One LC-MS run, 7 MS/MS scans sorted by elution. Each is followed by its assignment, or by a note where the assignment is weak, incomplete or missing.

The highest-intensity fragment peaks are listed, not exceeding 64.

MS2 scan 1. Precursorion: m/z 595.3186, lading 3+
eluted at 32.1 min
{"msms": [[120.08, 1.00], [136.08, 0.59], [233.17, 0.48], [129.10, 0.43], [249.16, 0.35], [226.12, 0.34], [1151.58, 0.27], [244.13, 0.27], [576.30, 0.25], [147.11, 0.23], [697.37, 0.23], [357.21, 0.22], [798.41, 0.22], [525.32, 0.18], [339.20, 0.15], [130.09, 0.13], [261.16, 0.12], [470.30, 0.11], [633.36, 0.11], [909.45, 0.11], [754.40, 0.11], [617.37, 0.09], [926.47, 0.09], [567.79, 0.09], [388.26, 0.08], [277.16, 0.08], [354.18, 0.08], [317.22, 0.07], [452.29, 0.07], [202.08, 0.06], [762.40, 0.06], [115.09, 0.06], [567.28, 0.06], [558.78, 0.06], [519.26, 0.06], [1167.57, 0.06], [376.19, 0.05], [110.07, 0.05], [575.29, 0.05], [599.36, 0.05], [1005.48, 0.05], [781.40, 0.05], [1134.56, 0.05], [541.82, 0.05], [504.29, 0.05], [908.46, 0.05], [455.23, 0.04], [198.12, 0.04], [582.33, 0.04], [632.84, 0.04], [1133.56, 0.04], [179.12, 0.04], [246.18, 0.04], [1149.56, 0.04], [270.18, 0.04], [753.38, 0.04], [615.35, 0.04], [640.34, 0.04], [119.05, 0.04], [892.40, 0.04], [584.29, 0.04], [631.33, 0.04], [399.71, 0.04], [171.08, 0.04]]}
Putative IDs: none found

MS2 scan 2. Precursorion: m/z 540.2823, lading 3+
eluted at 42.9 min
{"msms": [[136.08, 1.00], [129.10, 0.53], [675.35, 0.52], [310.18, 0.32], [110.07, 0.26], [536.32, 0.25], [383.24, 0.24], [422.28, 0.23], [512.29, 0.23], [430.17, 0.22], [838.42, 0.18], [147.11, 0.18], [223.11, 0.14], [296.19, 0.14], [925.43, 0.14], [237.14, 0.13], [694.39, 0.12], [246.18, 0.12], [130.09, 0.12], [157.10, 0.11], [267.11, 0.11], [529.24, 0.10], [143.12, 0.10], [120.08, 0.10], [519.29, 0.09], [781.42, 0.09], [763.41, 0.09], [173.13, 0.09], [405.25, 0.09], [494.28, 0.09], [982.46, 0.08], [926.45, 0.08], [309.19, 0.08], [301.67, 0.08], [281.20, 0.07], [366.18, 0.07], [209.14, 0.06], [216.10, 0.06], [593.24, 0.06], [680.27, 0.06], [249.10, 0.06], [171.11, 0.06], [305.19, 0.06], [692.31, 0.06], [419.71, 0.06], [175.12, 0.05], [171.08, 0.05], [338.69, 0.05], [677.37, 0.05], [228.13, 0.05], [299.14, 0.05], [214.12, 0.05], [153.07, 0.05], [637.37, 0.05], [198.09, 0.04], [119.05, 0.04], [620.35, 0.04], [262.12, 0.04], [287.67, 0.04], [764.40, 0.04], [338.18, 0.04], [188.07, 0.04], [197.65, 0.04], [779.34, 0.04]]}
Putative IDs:
1. GVGLLNT[Dehydrated]GSYYEHVK (prob. 0.40)
Fragment assignments:
147.11,y1
246.18,y2
383.24,y3
512.29,y4
675.35,y5
338.18,y5^2
838.42,y6
419.71,y6^2
982.46,y8
157.10,b2
214.12,b3
637.37,b7
694.39,b8
781.42,b9
130.09,y1-NH3
494.28,y4-H2O
309.19,b4-H2O
422.28,b5-H2O
536.32,b6-H2O
620.35,b7-NH3
677.37,b8-NH3
763.41,b9-H2O
764.40,b9-NH3
129.10,a2
143.12,internal GL-CO
171.11,internal GL
198.09,internal NT[Dehydrated]
209.14,internal HV-CO
228.13,internal LN
237.14,internal HV
249.10,internal EH-H2O
267.11,internal EH
366.18,internal EHV
430.17,internal YEH
529.24,internal YEHV
593.24,internal YYEH
110.07,imm H
136.08,imm Y

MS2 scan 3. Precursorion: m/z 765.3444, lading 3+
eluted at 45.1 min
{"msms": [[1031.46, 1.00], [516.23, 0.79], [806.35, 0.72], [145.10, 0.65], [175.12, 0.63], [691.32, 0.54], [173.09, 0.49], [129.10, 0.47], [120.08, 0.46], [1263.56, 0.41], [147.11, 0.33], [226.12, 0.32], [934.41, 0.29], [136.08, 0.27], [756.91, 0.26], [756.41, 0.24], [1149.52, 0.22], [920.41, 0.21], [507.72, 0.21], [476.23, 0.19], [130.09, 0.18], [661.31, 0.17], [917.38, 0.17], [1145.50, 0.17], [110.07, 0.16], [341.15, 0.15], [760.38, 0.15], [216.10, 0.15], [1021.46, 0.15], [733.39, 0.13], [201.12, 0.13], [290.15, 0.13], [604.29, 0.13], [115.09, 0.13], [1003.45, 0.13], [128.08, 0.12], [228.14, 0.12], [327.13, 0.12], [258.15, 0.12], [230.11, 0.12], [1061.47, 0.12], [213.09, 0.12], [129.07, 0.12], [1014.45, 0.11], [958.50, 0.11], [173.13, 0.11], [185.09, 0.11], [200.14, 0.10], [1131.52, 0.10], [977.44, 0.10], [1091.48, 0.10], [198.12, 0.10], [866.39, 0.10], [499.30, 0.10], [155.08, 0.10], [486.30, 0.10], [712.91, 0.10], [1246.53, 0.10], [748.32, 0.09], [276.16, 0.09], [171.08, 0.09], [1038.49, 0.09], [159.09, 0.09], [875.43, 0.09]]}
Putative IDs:
1. TAFFH[Carbamidomethyl]VC[Carbamidomethyl]TQNPQDSQWDR (prob. 0.70)
Fragment assignments:
175.12,y1
290.15,y2
476.23,y3
604.29,y4
691.32,y5
806.35,y6
934.41,y7
1031.46,y8
516.23,y8^2
1145.50,y9
1061.47,y16^2
173.09,b2
661.31,b5
760.38,b6
920.41,b7
1021.46,b8
1149.52,b9
1263.56,b10
917.38,y7-NH3
507.72,y8-NH3^2
155.08,b2-H2O
1003.45,b8-H2O
1131.52,b9-H2O
1246.53,b10-NH3
145.10,a2
198.12,internal PQ-CO
216.10,internal SQ
226.12,internal PQ
230.11,internal TQ
341.15,internal PQD
110.07,imm H
120.08,imm F
159.09,imm W

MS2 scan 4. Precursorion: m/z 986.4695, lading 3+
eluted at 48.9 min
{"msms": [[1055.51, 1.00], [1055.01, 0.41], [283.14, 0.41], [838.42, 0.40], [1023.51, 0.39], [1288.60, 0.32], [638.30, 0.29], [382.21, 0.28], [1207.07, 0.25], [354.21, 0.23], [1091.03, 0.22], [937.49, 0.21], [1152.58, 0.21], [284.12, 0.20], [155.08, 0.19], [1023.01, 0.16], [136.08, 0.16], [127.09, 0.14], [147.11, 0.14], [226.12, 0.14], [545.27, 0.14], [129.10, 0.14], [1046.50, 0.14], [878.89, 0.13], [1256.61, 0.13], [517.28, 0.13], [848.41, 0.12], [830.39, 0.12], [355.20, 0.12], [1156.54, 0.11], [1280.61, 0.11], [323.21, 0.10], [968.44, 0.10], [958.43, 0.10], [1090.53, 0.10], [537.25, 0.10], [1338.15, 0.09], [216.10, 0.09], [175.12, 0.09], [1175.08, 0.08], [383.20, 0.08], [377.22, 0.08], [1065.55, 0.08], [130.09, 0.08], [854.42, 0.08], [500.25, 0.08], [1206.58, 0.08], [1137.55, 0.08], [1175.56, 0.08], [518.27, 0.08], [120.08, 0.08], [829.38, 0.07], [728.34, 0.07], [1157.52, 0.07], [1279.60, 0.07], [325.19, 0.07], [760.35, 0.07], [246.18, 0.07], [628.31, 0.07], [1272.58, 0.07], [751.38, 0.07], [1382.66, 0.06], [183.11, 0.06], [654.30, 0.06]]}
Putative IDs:
1. GPQVYTMAPPKEEM[Oxidation]TQ[Deamidated]SQVSITC[Carbamidomethyl]MVK (prob. 0.90)
Mods: oxidation on M14, deamidation on Q16 and carbamidomethylation on C23
Molecular formula: C125H205N31O43S4
Backbone bonds with an ion: 19 of 25
Fragment assignments:
147.11,y1
246.18,y2
377.22,y3
537.25,y4
638.30,y5
751.38,y6
838.42,y7
937.49,y8
1065.55,y9
1152.58,y10
1382.66,y12
958.43,y16^2
1055.51,y18^2
1091.03,y19^2
1156.54,y20^2
1207.07,y21^2
1288.60,y22^2
1338.15,y23^2
155.08,b2
283.14,b3
382.21,b4
545.27,b5
848.41,b8
129.10,y1-H2O
130.09,y1-NH3
1023.51,y18-CH4SO^2
1046.50,y18-H2O^2
1279.60,y22-H2O^2
628.31,b6-H2O
760.35,b7-NH3
830.39,b8-H2O
127.09,a2
354.21,a4
517.28,a5
216.10,internal SQ
226.12,internal PQ
323.21,internal PPK
325.19,internal PQV
355.20,internal PKE
728.34,internal PPKEEM[Oxidation]
136.08,imm Y

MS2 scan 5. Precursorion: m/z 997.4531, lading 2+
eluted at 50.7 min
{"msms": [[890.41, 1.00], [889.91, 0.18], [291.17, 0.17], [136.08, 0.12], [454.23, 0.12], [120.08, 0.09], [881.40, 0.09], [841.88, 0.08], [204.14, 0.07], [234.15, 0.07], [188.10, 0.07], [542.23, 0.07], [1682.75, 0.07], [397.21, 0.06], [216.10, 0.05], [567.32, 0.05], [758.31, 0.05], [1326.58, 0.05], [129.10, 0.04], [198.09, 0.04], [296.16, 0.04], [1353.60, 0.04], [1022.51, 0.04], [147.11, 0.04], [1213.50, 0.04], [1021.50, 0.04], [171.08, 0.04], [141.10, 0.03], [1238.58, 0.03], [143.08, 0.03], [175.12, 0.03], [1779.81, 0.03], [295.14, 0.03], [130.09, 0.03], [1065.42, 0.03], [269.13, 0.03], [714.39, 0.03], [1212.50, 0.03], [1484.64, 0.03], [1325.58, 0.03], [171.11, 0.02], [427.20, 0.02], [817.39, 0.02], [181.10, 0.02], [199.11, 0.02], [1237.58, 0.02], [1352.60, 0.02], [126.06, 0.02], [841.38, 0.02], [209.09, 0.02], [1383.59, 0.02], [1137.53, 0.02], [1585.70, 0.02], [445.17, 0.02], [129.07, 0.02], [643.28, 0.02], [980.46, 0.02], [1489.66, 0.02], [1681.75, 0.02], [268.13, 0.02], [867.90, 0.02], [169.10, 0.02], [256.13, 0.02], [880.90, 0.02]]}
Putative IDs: unknown

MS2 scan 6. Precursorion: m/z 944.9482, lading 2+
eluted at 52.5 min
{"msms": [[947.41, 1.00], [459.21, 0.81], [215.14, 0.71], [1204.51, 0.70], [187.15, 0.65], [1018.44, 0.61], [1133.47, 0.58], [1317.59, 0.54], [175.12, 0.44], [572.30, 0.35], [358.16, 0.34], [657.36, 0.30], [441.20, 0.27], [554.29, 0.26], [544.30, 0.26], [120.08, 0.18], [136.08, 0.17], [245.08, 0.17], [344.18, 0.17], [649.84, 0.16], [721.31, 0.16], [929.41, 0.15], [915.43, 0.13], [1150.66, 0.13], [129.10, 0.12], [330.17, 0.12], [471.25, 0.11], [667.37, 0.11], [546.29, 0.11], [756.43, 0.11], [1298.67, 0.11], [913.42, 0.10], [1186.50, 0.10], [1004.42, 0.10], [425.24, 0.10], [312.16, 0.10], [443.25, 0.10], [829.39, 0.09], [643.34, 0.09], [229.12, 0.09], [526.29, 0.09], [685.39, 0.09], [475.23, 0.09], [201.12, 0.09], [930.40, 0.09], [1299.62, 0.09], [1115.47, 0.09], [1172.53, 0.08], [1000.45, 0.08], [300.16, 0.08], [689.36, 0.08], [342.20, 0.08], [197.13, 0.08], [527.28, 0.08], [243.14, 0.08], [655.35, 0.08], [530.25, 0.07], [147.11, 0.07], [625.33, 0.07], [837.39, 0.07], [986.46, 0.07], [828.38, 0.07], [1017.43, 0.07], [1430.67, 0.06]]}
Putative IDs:
1. TLEDILADAPESQNNCR (prob. 0.99)
Mods: none
Molecular formula: C76H125N23O31S
Backbone bonds with an ion: 10 of 16
Protein's organism: Homo sapiens
Fragment assignments:
175.12,y1
721.31,y6
947.41,y8
1018.44,y9
1133.47,y10
1204.51,y11
1317.59,y12
1430.67,y13
215.14,b2
344.18,b3
459.21,b4
572.30,b5
685.39,b6
1115.47,y10-H2O
1186.50,y11-H2O
197.13,b2-H2O
441.20,b4-H2O
554.29,b5-H2O
667.37,b6-H2O
187.15,a2
544.30,a5
201.12,internal DI-CO
229.12,internal DI
243.14,internal LE
245.08,internal ED
300.16,internal LAD
342.20,internal DIL
358.16,internal LED
471.25,internal LEDI

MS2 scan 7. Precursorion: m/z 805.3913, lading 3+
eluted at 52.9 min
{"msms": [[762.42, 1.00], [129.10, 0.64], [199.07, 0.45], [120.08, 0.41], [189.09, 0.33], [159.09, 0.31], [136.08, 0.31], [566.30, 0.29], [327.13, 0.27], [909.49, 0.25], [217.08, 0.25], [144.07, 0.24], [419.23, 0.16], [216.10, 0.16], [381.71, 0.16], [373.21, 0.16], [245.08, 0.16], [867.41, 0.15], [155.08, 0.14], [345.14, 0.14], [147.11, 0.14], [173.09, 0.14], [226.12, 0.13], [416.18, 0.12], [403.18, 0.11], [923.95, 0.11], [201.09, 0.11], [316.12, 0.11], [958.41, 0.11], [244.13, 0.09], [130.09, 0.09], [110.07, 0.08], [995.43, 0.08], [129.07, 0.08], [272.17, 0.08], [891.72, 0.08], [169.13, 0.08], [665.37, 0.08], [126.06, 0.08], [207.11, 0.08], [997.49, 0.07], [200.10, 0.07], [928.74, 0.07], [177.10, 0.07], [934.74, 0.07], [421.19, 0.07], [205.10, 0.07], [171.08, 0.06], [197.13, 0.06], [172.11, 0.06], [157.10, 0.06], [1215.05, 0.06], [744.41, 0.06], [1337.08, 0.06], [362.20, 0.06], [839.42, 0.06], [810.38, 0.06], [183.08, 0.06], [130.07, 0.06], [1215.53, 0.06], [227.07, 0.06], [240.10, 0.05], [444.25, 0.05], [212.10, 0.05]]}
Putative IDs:
1. FSWFIDDVEVH[Carbamidomethyl]TAQTHAPEK (prob. 0.15)
2. FSWFIDDVEVHTAQTH[Carbamidomethyl]APEK (prob. 0.15)
3. FSWFIDDVE[Carbamidomethyl]VHTAQTHAPEK (prob. 0.05)
The fragments leave the site open.
Fragment assignments (first sequence):
147.11,y1
373.21,y3
444.25,y4
867.41,y15^2
923.95,y16^2
997.49,y17^2
421.19,b3
129.10,y1-H2O
130.09,y1-NH3
403.18,b3-H2O
207.11,a2
110.07,imm H
120.08,imm F
159.09,imm W

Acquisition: The analysed material came from Homo sapiens. Enzyme used for proteolysis: trypsin. Data were collected with HCD fragmentation on Q Exactive.